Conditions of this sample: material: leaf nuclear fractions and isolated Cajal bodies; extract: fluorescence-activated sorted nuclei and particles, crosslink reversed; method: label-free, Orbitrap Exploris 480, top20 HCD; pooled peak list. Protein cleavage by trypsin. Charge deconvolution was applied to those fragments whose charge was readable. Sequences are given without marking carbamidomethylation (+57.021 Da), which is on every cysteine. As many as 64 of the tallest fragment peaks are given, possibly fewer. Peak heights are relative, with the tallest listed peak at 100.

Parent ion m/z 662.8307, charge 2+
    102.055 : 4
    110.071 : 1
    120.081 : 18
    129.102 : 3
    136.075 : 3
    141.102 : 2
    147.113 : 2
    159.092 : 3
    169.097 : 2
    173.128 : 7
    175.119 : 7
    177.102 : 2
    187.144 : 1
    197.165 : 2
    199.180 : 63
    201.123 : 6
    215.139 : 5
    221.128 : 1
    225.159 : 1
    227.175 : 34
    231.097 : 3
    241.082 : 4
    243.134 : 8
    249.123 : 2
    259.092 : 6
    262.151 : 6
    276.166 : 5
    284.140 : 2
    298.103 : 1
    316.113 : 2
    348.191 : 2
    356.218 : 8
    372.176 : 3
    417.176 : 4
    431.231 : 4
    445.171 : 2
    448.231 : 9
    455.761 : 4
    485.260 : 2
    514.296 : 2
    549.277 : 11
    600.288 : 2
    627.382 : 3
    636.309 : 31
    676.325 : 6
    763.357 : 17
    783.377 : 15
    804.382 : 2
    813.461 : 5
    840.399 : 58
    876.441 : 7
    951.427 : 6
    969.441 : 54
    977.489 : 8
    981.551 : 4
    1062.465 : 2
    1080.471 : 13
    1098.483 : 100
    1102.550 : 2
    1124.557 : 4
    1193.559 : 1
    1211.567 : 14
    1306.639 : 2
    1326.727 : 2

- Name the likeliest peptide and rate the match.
  LLEEGFSTWSR [near certain]

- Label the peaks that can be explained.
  [(102.055, "imm. E"), (120.081, "imm. F"), (159.092, "imm. W"), (175.119, "y1"), (199.180, "a2"), (215.139, "internal LE-CO"), (227.175, "b2"), (231.097, "internal EE-CO"), (241.082, "internal EE-H2O"), (243.134, "internal LE"), (259.092, "internal EE"), (262.151, "y2"), (298.103, "internal EEG-H2O"), (316.113, "internal EEG"), (356.218, "b3"), (372.176, "internal LEE"), (448.231, "y3"), (485.260, "b4"), (549.277, "y4"), (636.309, "y5"), (783.377, "y6"), (840.399, "y7"), (951.427, "y8-H2O"), (969.441, "y8"), (1080.471, "y9-H2O"), (1098.483, "y9"), (1193.559, "y10-H2O"), (1211.567, "y10")]

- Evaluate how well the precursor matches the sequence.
  The error is +0.7 ppm, given a calculated m/z of 662.8302.

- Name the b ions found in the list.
  b2, b3 and b4.